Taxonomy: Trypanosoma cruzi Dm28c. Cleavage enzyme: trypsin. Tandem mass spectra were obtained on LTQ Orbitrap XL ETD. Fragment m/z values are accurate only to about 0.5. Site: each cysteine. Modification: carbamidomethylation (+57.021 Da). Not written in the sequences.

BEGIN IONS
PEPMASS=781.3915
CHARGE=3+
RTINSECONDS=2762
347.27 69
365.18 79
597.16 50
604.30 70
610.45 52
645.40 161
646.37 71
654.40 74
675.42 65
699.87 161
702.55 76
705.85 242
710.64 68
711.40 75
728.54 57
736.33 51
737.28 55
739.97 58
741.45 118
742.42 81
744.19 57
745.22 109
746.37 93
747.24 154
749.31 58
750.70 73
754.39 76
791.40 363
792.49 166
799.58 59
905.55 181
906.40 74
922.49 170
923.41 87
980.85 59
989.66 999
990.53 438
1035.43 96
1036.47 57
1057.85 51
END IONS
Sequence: LNHPAPDFNETALMPNGTFKK
ID confidence: 90%
Modified residues: none
Calculated monoisotopic mass: 2341.1525 Da
Precursor error: +0.1 ppm
Share of listed intensity explained: 55%
Backbone bonds with an ion: 8 of 20
Stretches of unproven order: L1-N2, P4-A5, P6-D7, F8-E10, T11-A12, P15-K21
Labelled peaks: 791.40 -> y7, 922.49 -> y8 +M, 1035.43 -> y9 +L, 604.30 -> y11^2 +TA, 799.58 -> y14^2 +FNE, 905.55 -> y16^2 +PD, 989.66 -> y18^2 +PA, 705.85 -> y19^3 +H, 365.18 -> b3 +LNH, 745.22 -> b7, 645.40 -> b12-18^2, 792.49 -> y7 isotope, 923.41 -> y8 isotope, 1036.47 -> y9 isotope